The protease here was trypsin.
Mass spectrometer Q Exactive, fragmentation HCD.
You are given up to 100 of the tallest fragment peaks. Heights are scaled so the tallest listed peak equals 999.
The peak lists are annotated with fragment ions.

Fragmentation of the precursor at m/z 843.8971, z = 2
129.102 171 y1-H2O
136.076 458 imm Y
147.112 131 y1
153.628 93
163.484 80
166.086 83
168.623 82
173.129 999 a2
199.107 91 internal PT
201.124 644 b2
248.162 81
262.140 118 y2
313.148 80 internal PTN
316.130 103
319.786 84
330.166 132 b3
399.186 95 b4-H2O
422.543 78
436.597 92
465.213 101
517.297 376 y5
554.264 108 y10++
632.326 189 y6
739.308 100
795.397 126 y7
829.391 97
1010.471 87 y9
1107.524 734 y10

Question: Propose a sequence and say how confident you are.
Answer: TVESYPTNYN(+0.98)GVVDK
Estimated confidence: 0.99
Not ruled out: none close

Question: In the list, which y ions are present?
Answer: y1, y2, y5, y6, y7, y9 and y10.

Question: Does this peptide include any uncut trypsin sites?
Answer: There are none.